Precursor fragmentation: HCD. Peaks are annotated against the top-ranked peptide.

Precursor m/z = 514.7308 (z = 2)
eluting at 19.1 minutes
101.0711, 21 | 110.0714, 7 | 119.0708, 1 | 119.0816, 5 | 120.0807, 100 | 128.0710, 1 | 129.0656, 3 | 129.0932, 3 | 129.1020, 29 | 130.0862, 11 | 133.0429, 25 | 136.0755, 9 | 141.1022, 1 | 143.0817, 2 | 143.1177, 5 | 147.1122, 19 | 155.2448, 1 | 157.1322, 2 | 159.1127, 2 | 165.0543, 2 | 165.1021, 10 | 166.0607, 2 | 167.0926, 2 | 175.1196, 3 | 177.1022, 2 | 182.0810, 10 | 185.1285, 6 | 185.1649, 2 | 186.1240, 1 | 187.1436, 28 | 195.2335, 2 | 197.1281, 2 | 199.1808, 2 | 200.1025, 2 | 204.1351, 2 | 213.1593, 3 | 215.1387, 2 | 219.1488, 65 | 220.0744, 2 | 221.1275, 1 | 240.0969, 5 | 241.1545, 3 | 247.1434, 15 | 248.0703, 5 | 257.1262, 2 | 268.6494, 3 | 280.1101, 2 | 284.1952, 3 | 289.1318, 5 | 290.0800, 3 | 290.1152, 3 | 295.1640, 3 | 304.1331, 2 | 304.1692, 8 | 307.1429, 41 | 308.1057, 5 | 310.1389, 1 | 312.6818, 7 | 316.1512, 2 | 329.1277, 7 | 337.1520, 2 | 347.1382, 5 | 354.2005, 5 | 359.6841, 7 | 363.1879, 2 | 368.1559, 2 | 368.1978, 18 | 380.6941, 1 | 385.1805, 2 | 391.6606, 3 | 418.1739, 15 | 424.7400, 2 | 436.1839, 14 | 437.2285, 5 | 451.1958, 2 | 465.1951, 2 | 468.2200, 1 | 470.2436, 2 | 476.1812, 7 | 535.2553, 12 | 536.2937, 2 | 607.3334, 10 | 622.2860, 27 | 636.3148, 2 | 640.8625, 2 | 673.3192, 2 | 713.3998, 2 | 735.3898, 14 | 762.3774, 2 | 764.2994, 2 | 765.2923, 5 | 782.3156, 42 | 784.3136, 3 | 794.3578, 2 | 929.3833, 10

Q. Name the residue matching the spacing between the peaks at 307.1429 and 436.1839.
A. Peak-to-peak difference 129.0410; matches glutamate (E), residue mass 129.0426.

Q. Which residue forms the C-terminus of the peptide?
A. That is lysine (K).

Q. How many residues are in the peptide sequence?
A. 8 residues.

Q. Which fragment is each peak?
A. y1 (147.1122); y2 (307.1429); y3 (436.1839); y4 (535.2553); y5 (622.2860); y6 (782.3156); y6++ (391.6606); y7 (929.3833); y7++ (465.1951); b2 (247.1434); y1-H2O (129.1020); y1-NH3 (130.0862); y2-H2O (289.1318); y2-NH3 (290.1152); y3-H2O (418.1739); y6-H2O (764.2994); y6-NH3 (765.2923); a2 (219.1488); C[+57.0215]S-CO internal (220.0744); C[+57.0215]S internal (248.0703); FC[+57.0215]-CO internal (280.1101); EC[+57.0215] internal (290.0800); FC[+57.0215] internal (308.1057); SVE internal (316.1512); C[+57.0215]SV-H2O internal (329.1277); C[+57.0215]SV internal (347.1382); C[+57.0215]SVE internal (476.1812); imm. F (120.0807); imm. C(cam) (133.0429)

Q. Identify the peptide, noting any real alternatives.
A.
1) VFC[+57.0215]SVEC[+57.0215]K (near certain)

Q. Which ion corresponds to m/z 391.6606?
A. m/z: 391.6606 | Ion: y6++ | Description: the last 6 residues (CSVECK), charge 2+